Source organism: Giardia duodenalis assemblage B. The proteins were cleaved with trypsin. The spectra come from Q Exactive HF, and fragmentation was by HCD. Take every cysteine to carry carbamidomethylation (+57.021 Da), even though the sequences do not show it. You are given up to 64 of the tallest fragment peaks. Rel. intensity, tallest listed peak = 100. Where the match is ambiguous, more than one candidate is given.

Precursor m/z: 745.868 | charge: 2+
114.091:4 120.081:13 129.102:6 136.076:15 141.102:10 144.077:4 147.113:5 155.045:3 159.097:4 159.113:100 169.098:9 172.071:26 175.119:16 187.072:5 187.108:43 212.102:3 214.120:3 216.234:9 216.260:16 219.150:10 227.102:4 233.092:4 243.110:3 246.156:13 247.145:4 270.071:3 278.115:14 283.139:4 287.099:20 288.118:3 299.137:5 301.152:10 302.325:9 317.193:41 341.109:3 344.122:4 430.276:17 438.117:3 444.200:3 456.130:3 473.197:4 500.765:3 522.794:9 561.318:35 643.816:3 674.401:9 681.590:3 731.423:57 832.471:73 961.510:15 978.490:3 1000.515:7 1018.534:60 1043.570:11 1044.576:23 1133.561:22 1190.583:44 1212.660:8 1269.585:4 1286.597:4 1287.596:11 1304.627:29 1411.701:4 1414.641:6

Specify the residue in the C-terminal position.
That is arginine (R).

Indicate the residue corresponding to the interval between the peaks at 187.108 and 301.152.
Subtraction gives 114.044, which matches the residue mass of asparagine (N) (114.043).

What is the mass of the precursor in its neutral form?
1489.721 Da, from (m/z − 1.00728) × 2.

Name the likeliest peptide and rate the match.
SVNGDGETGLMIAAR
Certainty: high
Also possible: -

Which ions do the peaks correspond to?
175.119  y1 +R
246.156  y2 +A
317.193  y3 +A
430.276  y4 +I
561.318  y5 +M
674.401  y6 +L
731.423  y7 +G
832.471  y8 +T
961.510  y9 +E
1018.534  y10 +G
1133.561  y11 +D
1190.583  y12 +G
1304.627  y13 +N
187.108  b2 +SV
301.152  b3 +N
473.197  b5 +GD
1000.515  y10-H2O
500.765  y10-H2O++
1287.596  y13-NH3
643.816  y13-H2O++
169.098  b2-H2O
283.139  b3-H2O
159.113  a2
144.077  int. NG-CO
172.071  int. NG
187.072  int. GE
214.120  int. VN
287.099  int. NGD
288.118  int. GET
344.122  int. NGDG